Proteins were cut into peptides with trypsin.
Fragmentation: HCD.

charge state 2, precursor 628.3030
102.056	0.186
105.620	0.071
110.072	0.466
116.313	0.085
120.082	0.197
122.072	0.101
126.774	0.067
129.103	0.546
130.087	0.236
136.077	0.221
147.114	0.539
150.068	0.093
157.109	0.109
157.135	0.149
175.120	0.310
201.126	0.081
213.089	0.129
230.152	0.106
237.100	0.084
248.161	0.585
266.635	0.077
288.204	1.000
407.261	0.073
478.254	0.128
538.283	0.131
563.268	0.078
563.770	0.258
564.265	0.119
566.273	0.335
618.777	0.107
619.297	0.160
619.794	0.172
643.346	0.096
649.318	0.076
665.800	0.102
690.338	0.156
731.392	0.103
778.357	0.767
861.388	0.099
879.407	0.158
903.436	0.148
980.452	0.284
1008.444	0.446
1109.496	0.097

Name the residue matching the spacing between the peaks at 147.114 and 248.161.
A gap of 101.047 fits threonine (T), residue mass 101.048.

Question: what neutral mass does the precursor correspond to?
M = (m/z − 1.00728) × 2 = 1254.591 Da.

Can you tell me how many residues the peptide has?
Number of residues: 10.

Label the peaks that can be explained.
147.114	y1+
248.161	y2+
478.254	y4+
690.338	y6+
566.273	b4+
778.357	b6+
879.407	b7+
1008.444	b8+
1109.496	b9+
129.103	y1-H2O+
130.087	y1-NH3+
230.152	y2-H2O+
861.388	b7-H2O+
538.283	a4+
980.452	a8+
619.297	prec-H2O++
619.794	prec-NH3++
213.089	internal-PD
102.056	immonium E
120.082	immonium F

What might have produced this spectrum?
RDFFPDTETK (prob. 99%)

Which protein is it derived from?
Protein adenylyltransferase SelO, mitochondrial (FMP40, Q08968), residues 272 to 281.

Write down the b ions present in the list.
b4, b6, b7, b8 and b9.

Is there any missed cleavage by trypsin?
Yes; the enzyme missed 1, after R1.